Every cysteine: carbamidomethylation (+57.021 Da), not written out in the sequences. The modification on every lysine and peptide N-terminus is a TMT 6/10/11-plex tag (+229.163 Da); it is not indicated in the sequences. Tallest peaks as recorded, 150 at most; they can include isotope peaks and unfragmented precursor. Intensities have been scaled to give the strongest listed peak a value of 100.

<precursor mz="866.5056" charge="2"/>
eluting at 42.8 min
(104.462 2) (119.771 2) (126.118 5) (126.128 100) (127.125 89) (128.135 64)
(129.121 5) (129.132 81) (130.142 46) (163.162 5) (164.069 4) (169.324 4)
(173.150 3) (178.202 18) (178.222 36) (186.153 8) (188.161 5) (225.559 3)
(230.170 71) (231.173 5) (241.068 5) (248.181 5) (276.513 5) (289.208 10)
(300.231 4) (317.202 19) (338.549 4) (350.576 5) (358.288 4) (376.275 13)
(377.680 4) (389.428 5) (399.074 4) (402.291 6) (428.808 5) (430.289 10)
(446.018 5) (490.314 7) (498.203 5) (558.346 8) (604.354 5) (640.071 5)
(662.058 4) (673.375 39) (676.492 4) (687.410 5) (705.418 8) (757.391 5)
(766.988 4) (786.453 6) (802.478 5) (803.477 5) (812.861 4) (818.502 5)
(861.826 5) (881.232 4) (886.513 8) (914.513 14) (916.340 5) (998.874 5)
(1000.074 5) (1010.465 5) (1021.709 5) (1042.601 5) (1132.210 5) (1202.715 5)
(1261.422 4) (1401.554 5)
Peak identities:
376.275  y1
490.314  y2
604.354  y3
705.418  y4
818.502  y5
317.202  b1
430.289  b2
558.346  b3
673.375  b4
786.453  b5
914.513  b6
687.410  y4-H2O
1042.601  y7-NH3
289.208  a1
402.291  a2
886.513  a6
230.170  intact tag
126.118  reporter ion
126.128  reporter ion
127.125  reporter ion
128.135  reporter ion
129.132  reporter ion
130.142  reporter ion
231.173  intact tag+i
Candidate: SLQDLQLTNNK
Posterior probability: 99%
Modified residues: only the fixed ones | Elemental formula: C69[13C]8H132N18[15N]2O24 | Monoisotopic mass: 1730.9932 Da | Explained intensity: 72% | Bonds covered: 10 of 10 | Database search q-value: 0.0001 | Source protein: Lumican (Lum, P51885)

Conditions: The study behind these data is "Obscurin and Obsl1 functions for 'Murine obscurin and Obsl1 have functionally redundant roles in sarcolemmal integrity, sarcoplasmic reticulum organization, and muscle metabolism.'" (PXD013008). This sample is of Mus musculus origin. The enzyme used for digestion was trypsin. Peptides were fragmented with HCD and the spectra were recorded on LTQ Orbitrap Elite.